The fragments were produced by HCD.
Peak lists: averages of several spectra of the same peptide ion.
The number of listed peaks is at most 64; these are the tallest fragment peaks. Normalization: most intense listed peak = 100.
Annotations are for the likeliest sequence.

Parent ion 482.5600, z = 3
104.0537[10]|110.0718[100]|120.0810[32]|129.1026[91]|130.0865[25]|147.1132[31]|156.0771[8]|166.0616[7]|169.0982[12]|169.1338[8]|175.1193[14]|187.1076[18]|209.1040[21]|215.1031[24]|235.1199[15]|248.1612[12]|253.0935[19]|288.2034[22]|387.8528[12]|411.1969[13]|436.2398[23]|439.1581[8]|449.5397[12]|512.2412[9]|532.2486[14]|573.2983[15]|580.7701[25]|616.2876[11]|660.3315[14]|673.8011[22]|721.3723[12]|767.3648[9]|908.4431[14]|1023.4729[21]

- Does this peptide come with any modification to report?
  Nope.

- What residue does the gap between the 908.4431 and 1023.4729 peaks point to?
  The two peaks differ by 115.0298; this matches aspartate (D), residue mass 115.0269.

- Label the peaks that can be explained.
  110.07	immonium H
120.08	immonium F
129.10	y1-H2O
130.09	y1-NH3
147.11	y1
187.11	a2
209.10	int. AH
215.10	b2
248.16	y2
253.09	int. HD
411.20	y11^3
436.24	y4
439.16	int. DAHD
449.54	y12^3
512.24	y9^2
573.30	y5
580.77	y10^2
616.29	y11^2
660.33	y6
673.80	y12^2
908.44	y8
1023.47	y9

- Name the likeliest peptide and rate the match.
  {"VDAHDTFSHSTTK": "99%"}